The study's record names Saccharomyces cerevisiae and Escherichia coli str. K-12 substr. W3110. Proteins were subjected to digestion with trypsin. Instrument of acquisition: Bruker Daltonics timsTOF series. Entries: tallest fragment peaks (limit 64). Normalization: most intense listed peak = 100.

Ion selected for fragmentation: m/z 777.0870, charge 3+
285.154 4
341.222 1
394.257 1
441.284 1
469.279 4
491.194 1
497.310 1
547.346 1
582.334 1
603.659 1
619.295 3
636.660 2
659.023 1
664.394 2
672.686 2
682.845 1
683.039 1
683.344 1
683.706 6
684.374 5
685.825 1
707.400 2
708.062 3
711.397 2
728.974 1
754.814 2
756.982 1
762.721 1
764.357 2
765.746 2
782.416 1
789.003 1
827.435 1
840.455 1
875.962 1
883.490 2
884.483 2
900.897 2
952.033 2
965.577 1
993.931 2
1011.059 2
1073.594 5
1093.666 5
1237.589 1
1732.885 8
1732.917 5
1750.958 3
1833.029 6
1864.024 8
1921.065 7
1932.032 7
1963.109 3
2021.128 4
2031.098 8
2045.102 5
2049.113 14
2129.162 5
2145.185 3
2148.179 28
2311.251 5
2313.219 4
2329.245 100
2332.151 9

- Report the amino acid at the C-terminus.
  It is tyrosine (Y).

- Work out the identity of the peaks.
  285.154 -> b3+; 441.284 -> a5+; 469.279 -> b5+; 497.310 -> internal PGTIK; 664.394 -> b13++; 682.845 -> y11++; 683.344 -> y11++ iso1; 952.033 -> b18-NH3++; 965.577 -> b10+; 1093.666 -> b11+; 1732.885 -> y15+; 1833.029 -> b17+; 1932.032 -> y17+; 2021.128 -> a19+; 2031.098 -> b19-H2O+; 2045.102 -> y18+; 2049.113 -> b19+; 2148.179 -> b20+; 2329.245 -> precursor+

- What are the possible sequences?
    GQVLAKPGTIKPHTKFESEVY | 0.99

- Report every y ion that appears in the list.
  y11, y15, y17 and y18.